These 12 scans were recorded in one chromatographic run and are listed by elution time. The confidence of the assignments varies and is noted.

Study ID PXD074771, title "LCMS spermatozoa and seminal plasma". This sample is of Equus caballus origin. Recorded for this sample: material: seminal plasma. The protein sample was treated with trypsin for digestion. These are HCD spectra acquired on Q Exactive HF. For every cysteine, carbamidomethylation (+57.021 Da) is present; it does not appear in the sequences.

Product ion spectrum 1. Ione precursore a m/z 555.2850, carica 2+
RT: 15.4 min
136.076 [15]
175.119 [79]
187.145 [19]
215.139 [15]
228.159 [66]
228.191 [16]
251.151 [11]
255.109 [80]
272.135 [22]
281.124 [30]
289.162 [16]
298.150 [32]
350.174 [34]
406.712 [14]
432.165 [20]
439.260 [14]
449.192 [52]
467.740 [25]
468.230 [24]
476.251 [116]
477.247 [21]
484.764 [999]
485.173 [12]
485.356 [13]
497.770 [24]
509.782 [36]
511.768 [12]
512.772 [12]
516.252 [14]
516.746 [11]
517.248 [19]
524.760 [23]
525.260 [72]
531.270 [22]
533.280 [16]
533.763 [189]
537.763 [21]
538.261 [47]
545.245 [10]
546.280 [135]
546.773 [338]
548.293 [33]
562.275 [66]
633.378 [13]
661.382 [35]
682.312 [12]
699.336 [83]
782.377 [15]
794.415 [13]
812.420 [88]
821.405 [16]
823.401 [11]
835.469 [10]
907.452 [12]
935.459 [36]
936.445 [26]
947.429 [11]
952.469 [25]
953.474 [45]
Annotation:
175.119: y1
289.162: y2
449.192: y3
562.275: y4
699.336: y5
350.174: y5++
812.420: y6
406.712: y6++
484.764: y7++
298.150: b2
548.293: b4
661.382: b5
821.405: b6
935.459: b7
468.230: b7++
272.135: y2-NH3
432.165: y3-NH3
545.245: y4-NH3
682.312: y5-NH3
476.251: y7-NH3++
281.124: b2-NH3
531.270: b4-NH3
907.452: a7
546.280: precursor-H2O++
546.773: precursor-NH3++
251.151: int(LH)
First choice: [+26.0157]-DRLHLCNR
Certainty: 0.85
Monoisotopic mass: 1108.5560 Da
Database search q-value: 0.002

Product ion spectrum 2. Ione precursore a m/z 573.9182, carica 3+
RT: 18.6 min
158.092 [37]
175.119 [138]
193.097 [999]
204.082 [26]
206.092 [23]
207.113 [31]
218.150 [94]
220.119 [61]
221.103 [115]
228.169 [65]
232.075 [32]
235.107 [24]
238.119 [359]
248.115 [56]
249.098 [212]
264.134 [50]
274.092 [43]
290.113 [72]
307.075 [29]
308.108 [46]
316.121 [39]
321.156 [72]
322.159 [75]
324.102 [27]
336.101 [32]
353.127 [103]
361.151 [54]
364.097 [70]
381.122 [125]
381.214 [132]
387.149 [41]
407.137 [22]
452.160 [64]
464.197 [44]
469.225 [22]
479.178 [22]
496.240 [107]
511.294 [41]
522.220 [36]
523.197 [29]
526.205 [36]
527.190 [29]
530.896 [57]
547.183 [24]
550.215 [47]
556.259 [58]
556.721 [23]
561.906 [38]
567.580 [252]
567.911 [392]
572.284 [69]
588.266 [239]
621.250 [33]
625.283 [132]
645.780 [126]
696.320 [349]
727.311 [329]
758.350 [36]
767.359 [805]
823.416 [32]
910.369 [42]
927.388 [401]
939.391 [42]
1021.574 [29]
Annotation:
175.119: y1
572.284: y4
758.350: y6
588.266: y9++
645.780: y10++
727.311: y11++
530.896: y12+++
158.092: y1-NH3
321.156: y2-NH3
248.115: b2-H2O
249.098: b2-NH3
206.092: b3-H2O++
526.205: b4-H2O
527.190: b4-NH3
567.580: precursor-H2O+++
567.911: precursor-NH3+++
First choice: QHYDCTRADSFYR selected as M+1
Certainty: 0.99
Monoisotopic mass: 1717.7267 Da
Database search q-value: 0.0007

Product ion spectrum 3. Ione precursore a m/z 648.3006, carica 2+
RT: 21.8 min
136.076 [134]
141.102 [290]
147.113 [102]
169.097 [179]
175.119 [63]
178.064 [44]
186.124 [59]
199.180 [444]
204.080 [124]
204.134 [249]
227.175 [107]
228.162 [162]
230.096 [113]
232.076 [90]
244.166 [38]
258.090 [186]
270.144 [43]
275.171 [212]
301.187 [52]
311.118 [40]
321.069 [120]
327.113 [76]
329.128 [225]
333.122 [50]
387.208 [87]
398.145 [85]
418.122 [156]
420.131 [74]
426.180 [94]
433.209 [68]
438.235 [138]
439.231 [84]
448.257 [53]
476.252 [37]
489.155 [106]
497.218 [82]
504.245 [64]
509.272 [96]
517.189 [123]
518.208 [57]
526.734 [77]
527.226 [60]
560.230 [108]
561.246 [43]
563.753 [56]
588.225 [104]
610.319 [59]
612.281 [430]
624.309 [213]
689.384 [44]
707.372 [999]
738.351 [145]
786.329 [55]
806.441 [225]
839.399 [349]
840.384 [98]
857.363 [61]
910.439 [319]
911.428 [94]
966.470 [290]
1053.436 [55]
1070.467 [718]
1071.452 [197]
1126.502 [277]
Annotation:
147.113: y1
204.134: y2
275.171: y3
438.235: y4
509.272: y5
610.319: y6
707.372: y7
806.441: y8
966.470: y9
1126.502: y10
563.753: y10++
612.281: y11++
169.097: b2
329.128: b3
489.155: b4
588.225: b5
786.329: b7
857.363: b8
186.124: y2-H2O
311.118: b3-H2O
141.102: a2
560.230: a5
230.096: int(PC-CO)
258.090: int(PC)
270.144: int(PTA)
321.069: int(CC)
418.122: int(PCC)
433.209: int(PTAY)
504.245: int(PTAYA)
517.189: int(PCCV)
136.076: imm. Y
First choice: APCCVPTAYAGK selected as M+1
Certainty: 0.99
Monoisotopic mass: 1293.5846 Da
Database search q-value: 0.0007

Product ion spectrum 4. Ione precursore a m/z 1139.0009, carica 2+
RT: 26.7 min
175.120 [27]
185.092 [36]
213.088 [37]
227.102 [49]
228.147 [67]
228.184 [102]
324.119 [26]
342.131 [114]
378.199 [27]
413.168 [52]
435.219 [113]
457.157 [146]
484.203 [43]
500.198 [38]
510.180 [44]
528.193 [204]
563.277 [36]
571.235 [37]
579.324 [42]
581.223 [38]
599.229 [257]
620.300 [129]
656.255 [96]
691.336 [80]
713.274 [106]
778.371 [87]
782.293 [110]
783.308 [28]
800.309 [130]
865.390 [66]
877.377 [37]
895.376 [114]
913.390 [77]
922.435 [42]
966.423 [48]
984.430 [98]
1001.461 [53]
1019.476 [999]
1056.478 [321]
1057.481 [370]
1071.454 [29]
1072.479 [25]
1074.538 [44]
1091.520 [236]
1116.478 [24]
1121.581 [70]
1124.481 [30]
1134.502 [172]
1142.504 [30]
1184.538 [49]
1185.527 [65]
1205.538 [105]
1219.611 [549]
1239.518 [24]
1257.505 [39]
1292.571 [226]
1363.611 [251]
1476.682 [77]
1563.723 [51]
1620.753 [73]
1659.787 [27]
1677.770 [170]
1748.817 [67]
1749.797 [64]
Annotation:
378.199: y4
435.219: y5
563.277: y6
620.300: y7
691.336: y8
778.371: y9
865.390: y10
922.435: y11
1019.476: y12
1134.502: y13
1205.538: y14
1292.571: y15
1363.611: y16
1476.682: y17
1563.723: y18
1620.753: y19
1677.770: y20
1748.817: y21
213.088: b2
342.131: b3
457.157: b4
528.193: b5
599.229: b6
656.255: b7
713.274: b8
800.309: b9
913.390: b10
984.430: b11
1071.454: b12
1142.504: b13
1257.505: b14
1001.461: y12-H2O
1116.478: y13-H2O
1072.479: y25-NH3++
324.119: b3-H2O
510.180: b5-H2O
581.223: b6-H2O
782.293: b9-H2O
895.376: b10-H2O
966.423: b11-H2O
1124.481: b13-H2O
1239.518: b14-H2O
185.092: a2
500.198: a5
571.235: a6
227.102: int(PE)
413.168: int(PEDA)
484.203: int(PEDAA)
First choice: DPEDAAGGSIASADPGSSAGQGGSSK selected as M+1
Certainty: 0.99
Monoisotopic mass: 2274.9836 Da
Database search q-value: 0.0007

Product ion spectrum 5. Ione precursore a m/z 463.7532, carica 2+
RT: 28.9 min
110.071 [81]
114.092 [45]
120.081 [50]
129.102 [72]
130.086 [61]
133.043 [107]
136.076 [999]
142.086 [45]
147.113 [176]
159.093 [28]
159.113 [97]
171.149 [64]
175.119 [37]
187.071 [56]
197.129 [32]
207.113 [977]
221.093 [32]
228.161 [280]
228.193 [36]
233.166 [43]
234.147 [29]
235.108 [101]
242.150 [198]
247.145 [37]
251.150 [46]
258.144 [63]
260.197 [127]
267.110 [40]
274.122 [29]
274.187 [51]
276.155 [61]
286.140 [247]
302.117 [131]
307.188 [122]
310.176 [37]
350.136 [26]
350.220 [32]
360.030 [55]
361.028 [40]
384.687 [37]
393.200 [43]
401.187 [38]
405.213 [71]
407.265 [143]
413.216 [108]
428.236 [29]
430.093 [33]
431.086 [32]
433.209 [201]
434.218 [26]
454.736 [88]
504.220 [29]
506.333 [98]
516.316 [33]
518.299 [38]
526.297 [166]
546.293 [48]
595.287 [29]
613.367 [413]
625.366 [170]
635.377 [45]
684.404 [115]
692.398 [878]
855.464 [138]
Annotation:
147.113: y1
260.197: y2
407.265: y3
506.333: y4
635.377: y5
692.398: y6
855.464: y7
428.236: y7++
235.108: b2
129.102: y1-H2O
130.086: y1-NH3
207.113: a2
187.071: int(GE)
221.093: int(YG)
247.145: int(VF)
286.140: int(GEV)
350.136: int(YGE)
433.209: int(GEVF)
120.081: imm. F
136.076: imm. Y
First choice: AYGEVFIK
Certainty: 0.99
Monoisotopic mass: 925.4909 Da
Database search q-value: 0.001

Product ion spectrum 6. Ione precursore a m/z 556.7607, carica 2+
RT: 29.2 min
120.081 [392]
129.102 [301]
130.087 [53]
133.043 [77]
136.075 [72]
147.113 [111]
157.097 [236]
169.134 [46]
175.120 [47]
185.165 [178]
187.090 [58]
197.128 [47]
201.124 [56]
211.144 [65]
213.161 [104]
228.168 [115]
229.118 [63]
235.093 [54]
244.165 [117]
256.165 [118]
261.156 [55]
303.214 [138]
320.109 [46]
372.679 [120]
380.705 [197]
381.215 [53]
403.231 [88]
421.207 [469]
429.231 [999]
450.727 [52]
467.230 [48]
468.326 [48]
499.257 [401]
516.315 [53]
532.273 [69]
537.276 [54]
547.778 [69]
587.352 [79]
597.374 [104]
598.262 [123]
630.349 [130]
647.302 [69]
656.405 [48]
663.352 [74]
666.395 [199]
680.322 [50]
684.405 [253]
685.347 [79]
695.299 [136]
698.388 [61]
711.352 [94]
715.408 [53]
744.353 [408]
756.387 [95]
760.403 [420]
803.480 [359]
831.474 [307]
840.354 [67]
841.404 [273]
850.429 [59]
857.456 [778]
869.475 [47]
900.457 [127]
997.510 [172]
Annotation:
147.113: y1
630.349: y6
850.429: y8
320.109: b3
129.102: y1-H2O
130.087: y1-NH3
235.093: a2
136.075: imm. Y
First choice: MMGYPLSEGK
Certainty: 0.60

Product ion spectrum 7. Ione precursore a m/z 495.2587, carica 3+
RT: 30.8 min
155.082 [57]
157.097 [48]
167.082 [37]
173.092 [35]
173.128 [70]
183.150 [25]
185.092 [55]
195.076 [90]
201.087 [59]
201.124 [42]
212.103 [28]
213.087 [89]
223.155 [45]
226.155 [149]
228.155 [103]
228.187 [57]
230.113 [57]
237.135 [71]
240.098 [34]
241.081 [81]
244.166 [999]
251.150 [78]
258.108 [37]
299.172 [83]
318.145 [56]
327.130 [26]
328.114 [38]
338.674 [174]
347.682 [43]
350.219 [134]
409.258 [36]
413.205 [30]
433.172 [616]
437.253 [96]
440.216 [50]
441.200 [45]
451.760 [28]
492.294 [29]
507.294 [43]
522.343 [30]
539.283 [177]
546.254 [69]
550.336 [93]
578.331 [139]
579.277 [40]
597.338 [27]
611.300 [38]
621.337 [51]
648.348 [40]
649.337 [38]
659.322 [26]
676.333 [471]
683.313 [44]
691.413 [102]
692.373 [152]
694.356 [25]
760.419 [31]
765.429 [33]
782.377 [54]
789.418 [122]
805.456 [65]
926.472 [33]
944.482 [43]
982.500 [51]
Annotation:
244.166: y2
579.277: y5
676.333: y6
338.674: y6++
789.418: y7
926.472: y8
258.108: b2
694.356: b6
347.682: b6++
226.155: y2-H2O
240.098: b2-H2O
241.081: b2-NH3
327.130: b3-H2O
328.114: b3-NH3
440.216: b4-H2O
441.200: b4-NH3
539.283: b5-H2O
944.482: b9-NH3
611.300: b11-H2O++
230.113: a2
155.082: int(PG)
173.128: int(SL-CO)
185.092: int(DP-CO)
201.124: int(SL)
213.087: int(DP)
223.155: int(HL-CO)
237.135: int(VH)
251.150: int(HL)
318.145: int(PGY)
350.219: int(LVH)
433.172: int(PGYD)
437.253: int(SLVH)
First choice: QESLVHLPGYDPK selected as M+1
Certainty: 0.99
Monoisotopic mass: 1481.7514 Da
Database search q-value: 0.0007

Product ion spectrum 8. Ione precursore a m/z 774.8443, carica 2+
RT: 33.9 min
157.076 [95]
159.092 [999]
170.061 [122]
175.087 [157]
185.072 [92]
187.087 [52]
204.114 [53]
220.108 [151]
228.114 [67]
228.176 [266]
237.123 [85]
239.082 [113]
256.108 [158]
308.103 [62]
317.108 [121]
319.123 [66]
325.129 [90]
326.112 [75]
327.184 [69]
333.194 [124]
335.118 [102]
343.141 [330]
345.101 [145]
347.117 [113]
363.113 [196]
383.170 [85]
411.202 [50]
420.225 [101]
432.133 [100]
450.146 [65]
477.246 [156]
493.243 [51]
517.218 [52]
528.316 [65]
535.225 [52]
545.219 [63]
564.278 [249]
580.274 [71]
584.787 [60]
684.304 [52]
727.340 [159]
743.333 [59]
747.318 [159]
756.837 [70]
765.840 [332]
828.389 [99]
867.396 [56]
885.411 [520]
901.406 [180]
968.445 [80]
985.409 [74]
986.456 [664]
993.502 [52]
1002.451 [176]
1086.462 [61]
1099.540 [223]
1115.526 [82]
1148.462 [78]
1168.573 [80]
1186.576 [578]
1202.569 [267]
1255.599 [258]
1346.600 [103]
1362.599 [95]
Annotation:
333.194: y2
420.225: y3
477.246: y4
564.278: y5
727.340: y6
828.389: y7
885.411: y8
986.456: y9
1099.540: y10
1186.576: y11
1346.600: y12
363.113: b2
450.146: b3
985.409: b8
867.396: y8-H2O
968.445: y9-H2O
1168.573: y11-H2O
584.787: y11-H2O++
345.101: b2-H2O
432.133: b3-H2O
545.219: b4-H2O
175.087: a1
335.118: a2
765.840: precursor-H2O++
159.092: imm. W
First choice: W[+15.9949]CSLTGTYSGSWK
Certainty: 0.70

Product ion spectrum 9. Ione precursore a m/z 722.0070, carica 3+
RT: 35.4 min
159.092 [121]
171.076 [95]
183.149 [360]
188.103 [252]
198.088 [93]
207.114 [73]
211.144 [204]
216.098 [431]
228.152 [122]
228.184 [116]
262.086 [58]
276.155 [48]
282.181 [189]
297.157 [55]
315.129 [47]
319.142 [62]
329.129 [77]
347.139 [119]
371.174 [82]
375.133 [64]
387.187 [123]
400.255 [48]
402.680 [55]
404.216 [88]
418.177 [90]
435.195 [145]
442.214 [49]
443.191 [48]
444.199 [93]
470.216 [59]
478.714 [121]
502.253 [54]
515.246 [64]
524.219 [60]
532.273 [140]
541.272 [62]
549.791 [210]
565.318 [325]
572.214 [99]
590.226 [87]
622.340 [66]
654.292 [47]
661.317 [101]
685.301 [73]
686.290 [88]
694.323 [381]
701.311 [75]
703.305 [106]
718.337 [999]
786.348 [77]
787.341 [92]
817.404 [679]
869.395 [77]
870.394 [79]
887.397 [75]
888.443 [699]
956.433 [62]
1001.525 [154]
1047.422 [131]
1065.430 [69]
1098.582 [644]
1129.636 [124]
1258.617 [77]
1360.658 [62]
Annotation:
276.155: y2
404.216: y3
532.273: y4
661.317: y5
718.337: y6
817.404: y7
888.443: y8
1001.525: y9
1098.582: y10
549.791: y10++
1258.617: y11
216.098: b2
347.139: b3
418.177: b4
590.226: b6
703.305: b7
1065.430: b10
387.187: y3-NH3
515.246: y4-NH3
701.311: y6-NH3
198.088: b2-H2O
329.129: b3-H2O
572.214: b6-H2O
685.301: b7-H2O
786.348: b8-H2O
887.397: b9-H2O
1047.422: b10-H2O
188.103: a2
319.142: a3
183.149: int(PL-CO)
211.144: int(PL)
262.086: int(TC)
282.181: int(PLA)
315.129: int(GEQ)
371.174: int(CPL)
375.133: int(MAGD)
442.214: int(CPLA)
443.191: int(GEQQ)
First choice: NTMAGDLTTCPLAVGEQQEK selected as M+1
Certainty: 0.99
Monoisotopic mass: 2161.9984 Da
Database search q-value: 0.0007

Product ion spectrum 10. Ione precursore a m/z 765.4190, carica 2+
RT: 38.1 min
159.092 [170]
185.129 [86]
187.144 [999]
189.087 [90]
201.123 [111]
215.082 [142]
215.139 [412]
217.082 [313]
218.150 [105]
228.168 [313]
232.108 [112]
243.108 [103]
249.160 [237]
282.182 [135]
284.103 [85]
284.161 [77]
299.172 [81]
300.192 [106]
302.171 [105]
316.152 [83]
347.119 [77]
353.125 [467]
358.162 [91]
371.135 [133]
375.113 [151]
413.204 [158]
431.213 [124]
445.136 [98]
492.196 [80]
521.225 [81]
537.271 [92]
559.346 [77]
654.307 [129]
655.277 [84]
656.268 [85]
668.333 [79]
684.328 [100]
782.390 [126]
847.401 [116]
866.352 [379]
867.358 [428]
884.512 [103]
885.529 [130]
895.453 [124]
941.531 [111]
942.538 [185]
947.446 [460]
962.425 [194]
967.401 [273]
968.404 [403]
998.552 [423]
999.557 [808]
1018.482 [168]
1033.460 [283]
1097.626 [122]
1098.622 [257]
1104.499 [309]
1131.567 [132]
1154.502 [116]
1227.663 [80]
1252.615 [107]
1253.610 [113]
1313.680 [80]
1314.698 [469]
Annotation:
218.150: y2
559.346: y5
884.512: y8
941.531: y9
998.552: y10
1097.626: y11
215.139: b2
302.171: b3
431.213: b4
201.123: y2-NH3
284.161: b3-H2O
413.204: b4-H2O
187.144: a2
316.152: int(SEV)
358.162: int(EDL)
942.538: y9 isotope
999.557: y10 isotope
1098.622: y11 isotope
First choice: TISEVGGPVEDLIAK selected as M+2
Certainty: 0.99
Monoisotopic mass: 1526.8192 Da
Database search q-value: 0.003

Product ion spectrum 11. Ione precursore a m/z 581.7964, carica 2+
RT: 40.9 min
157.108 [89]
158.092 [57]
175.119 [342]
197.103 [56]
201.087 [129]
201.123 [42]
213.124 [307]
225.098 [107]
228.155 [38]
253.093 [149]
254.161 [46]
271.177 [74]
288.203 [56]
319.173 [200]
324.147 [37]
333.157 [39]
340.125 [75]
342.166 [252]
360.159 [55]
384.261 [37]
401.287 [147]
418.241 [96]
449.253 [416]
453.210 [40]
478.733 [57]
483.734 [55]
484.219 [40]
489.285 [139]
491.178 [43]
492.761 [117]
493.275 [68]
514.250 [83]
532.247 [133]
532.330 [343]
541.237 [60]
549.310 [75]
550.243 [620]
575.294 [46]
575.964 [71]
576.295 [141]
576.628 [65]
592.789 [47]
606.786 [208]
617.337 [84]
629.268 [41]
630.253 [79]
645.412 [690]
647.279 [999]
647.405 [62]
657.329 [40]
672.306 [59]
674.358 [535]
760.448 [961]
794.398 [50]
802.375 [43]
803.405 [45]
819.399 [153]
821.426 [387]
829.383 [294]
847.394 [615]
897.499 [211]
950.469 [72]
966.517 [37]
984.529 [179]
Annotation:
175.119: y1
319.173: y3
418.241: y4
617.337: y6
674.358: y7
821.426: y8
950.469: y9
213.124: b2
342.166: b3
157.108: y1-H2O
158.092: y1-NH3
657.329: y7-NH3
333.157: int(FGQ)
First choice: [+27.9949]-LAEFGQAVGSR
Certainty: 0.85
Monoisotopic mass: 1161.5778 Da
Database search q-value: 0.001

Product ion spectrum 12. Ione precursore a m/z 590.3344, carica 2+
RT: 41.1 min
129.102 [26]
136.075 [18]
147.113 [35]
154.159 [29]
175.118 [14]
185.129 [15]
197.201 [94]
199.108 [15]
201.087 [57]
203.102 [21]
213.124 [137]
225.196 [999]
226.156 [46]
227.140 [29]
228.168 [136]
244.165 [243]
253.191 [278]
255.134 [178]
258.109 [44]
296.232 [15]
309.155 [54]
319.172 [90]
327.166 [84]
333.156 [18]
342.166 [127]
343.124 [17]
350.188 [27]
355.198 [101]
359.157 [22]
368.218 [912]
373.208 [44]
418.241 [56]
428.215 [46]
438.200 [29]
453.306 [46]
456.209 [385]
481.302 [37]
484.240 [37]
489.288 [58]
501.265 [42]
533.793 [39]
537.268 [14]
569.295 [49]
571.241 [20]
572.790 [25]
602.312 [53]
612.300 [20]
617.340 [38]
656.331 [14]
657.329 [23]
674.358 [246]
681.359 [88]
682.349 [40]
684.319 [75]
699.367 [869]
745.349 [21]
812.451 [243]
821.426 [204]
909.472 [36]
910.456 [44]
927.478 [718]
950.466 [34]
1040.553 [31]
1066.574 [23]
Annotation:
147.113: y1
244.165: y2
373.208: y3
501.265: y4
602.312: y5
699.367: y6
350.188: y6++
812.451: y7
927.478: y8
1040.553: y9
253.191: b2
368.218: b3
481.302: b4
129.102: y1-H2O
226.156: y2-H2O
227.140: y2-NH3
355.198: y3-H2O
484.240: y4-NH3
681.359: y6-H2O
909.472: y8-H2O
910.456: y8-NH3
225.196: a2
453.306: a4
199.108: int(PT)
258.109: int(QE)
309.155: int(PTQ-H2O)
327.166: int(PTQ)
359.157: int(TQE)
456.209: int(PTQE)
First choice: [+26.0157]-ILDLPTQEPK
Certainty: 0.60